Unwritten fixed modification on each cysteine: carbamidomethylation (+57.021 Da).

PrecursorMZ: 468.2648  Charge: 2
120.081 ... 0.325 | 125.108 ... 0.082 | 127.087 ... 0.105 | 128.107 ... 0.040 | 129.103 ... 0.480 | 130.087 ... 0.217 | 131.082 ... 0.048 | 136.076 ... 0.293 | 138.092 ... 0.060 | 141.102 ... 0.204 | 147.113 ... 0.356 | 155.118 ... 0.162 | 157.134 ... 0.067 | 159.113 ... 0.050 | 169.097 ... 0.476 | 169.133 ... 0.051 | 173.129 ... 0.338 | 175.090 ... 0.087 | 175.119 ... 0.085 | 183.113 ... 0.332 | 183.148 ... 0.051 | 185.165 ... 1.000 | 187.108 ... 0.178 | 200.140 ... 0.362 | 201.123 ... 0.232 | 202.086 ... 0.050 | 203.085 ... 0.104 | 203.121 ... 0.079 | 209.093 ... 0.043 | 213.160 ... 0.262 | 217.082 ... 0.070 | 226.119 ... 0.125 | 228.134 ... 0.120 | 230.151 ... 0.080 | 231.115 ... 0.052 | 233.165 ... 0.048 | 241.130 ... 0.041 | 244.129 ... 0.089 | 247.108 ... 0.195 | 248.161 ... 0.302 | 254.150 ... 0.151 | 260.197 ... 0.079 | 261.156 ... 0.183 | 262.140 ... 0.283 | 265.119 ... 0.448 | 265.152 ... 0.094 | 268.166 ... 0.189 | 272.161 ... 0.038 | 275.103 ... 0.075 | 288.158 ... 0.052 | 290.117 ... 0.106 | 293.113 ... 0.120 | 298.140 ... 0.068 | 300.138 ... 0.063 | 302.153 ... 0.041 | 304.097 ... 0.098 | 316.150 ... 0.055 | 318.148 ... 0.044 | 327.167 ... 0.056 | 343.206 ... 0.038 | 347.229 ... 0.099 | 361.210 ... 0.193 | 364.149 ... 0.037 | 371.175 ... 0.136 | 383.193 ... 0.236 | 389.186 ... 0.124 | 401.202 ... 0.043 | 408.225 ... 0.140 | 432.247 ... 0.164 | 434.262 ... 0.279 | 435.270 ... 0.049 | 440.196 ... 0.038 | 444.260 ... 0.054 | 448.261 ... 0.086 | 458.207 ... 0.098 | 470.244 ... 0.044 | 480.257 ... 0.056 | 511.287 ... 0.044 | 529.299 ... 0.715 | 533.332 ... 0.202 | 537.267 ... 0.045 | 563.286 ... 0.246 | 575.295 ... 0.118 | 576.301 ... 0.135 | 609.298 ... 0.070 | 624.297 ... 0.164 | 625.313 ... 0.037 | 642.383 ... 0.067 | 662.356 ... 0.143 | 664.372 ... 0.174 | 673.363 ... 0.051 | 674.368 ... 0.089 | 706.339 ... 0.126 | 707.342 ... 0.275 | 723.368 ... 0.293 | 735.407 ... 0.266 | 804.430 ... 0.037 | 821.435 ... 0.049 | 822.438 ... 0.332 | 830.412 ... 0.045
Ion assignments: 129.10 [y1-H2O], 130.09 [y1-NH3], 147.11 [y1], 173.13 [a2], 183.11 [b2-H2O], 201.12 [b2], 230.15 [y2-H2O], 248.16 [y2], 254.15 [b3-H2O], 272.16 [b3], 288.16 [SVT internal], 290.12 [SAM internal], 300.14 [MVS-H2O internal], 302.15 [AMV internal], 318.15 [MVS internal], 347.23 [y3], 389.19 [SAMV internal], 434.26 [y4], 533.33 [y5], 664.37 [y6], 735.41 [y7], 804.43 [y8-H2O], 822.44 [y8]
Peptide call: LSAMVSVTK (very high, 99%)
Mods: none
Calculated mass: 934.5158 Da
Cleavages seen: 8 of 8
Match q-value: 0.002

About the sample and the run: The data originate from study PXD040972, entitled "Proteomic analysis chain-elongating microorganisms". Conditions of this sample: organism: Clostridium kluyveri-dominated enrichment culture; material: cell pellet; medium: mineral medium. Digested with trypsin. Instrument and fragmentation method: Q Exactive, HCD.